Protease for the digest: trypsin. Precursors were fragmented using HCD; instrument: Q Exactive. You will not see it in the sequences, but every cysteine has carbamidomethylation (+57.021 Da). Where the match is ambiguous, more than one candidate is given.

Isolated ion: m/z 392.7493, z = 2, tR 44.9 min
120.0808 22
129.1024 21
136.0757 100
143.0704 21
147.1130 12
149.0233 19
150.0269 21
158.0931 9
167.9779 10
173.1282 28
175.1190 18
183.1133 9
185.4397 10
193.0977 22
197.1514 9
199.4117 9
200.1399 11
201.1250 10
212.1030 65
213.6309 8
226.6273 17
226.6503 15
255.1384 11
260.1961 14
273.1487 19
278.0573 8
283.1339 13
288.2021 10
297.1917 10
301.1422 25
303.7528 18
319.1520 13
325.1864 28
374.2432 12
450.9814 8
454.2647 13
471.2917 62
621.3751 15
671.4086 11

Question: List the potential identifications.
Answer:
1. LSLPNIK [0.99]

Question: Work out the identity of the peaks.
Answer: 471.2917 y4; 325.1864 int LPN; 173.1282 a2; 129.1024 y1-H2O; 260.1961 y2; 454.2647 y4-NH3; 374.2432 y3; 147.1130 y1; 671.4086 y6; 201.1250 b2; 183.1133 b2-H2O

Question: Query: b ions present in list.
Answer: b2.